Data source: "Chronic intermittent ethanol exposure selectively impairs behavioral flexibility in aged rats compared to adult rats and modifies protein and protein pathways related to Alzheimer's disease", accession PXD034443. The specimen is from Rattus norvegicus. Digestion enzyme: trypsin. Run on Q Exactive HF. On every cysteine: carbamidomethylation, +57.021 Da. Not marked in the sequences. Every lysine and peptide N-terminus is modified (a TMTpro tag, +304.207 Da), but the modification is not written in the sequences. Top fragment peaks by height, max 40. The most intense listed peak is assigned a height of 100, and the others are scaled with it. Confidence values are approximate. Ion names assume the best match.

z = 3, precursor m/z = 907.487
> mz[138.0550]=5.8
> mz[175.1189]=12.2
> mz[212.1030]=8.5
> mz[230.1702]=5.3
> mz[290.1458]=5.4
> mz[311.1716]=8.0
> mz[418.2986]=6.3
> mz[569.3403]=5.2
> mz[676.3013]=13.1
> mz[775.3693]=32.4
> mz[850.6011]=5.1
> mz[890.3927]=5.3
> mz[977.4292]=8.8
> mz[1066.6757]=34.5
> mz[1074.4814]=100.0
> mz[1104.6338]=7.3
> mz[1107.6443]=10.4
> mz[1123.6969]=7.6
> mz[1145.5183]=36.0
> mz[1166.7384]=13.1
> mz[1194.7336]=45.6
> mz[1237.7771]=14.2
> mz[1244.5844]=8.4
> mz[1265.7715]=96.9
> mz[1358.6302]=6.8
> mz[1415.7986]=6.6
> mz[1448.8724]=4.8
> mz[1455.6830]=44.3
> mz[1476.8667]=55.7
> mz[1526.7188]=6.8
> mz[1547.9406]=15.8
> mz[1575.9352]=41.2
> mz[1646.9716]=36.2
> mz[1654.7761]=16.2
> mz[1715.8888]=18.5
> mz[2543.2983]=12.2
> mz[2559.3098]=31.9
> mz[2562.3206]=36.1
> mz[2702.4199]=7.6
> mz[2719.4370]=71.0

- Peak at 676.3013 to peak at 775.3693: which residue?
  The gap equals 99.0680 and corresponds to valine (V), which has a residue mass of 99.0684.

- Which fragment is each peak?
  y1+ = 175.1189; y2+ = 290.1458; y8+ = 676.3013; y9+ = 775.3693; y10+ = 890.3927; y11+ = 977.4292; y12+ = 1074.4814; y13+ = 1145.5183; y14+ = 1244.5844; y15+ = 1358.6302; y16+ = 1455.6830; y17+ = 1526.7188; y19+ = 1654.7761; b1+ = 418.2986; b2+ = 850.6011; b4+ = 1066.6757; b5+ = 1123.6969; b6+ = 1194.7336; b7+ = 1265.7715; b9+ = 1476.8667; b10+ = 1575.9352; b11+ = 1646.9716; a6+ = 1166.7384; a7+ = 1237.7771; a9+ = 1448.8724; a10+ = 1547.9406; internal-PN = 212.1030; internal-PNV = 311.1716

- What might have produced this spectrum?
  IKTDGAAPNVAPSDVGGGGGTN[Deamidated]R
Confidence: 0.95
Could also be: -

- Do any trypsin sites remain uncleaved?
  1 altogether: after K2.